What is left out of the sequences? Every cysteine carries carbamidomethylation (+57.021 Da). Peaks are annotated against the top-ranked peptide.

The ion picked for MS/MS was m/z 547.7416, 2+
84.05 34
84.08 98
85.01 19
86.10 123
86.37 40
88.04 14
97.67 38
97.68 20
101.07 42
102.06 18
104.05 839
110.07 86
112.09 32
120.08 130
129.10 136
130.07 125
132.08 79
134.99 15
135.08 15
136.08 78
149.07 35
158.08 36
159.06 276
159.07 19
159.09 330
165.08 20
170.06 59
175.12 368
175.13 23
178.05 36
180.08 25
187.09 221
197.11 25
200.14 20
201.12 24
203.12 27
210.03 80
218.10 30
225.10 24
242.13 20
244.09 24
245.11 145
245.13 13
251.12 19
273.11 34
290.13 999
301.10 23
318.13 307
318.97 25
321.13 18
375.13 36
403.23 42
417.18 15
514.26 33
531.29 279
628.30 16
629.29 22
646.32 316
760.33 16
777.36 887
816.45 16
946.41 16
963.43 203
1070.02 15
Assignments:
175.12  y1 +R
403.23  y3 +LD
531.29  y4 +Q
646.32  y5 +D
777.36  y6 +M
963.43  y7 +W
318.13  b2 +MW
514.26  y4-NH3
628.30  y5-H2O
629.29  y5-NH3
760.33  y6-NH3
946.41  y7-NH3
290.13  a2
244.09  internal-DQ
375.13  internal-MDQ
84.05  Imm-Q-NH3
86.10  Imm-L/I
88.04  Imm-D
101.07  Imm-Q
104.05  Imm-M
112.09  Imm-R-NH3
159.09  Imm-W
Best hit: MWMDQLDR
ID confidence: 99%
Not ruled out: none
Calculated mass: 1093.4685 Da; Precursor error: +0.1 ppm; Share of listed intensity explained: 69%; Bond coverage: 6 of 7; From protein: Mitochondrial RNA binding complex 1 subunit (LtaPh_2119400, A0A640KLW5); Taxon: Leishmania tarentolae; Observed mass: 1093.469 Da; Stretches of unproven order: L6-D7

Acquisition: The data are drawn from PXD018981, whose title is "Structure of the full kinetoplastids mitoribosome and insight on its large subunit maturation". Species listed for the study: Leishmania tarentolae and Trypanosoma cruzi cruzi. Digest: trypsin. Instrument: Q Exactive, HCD.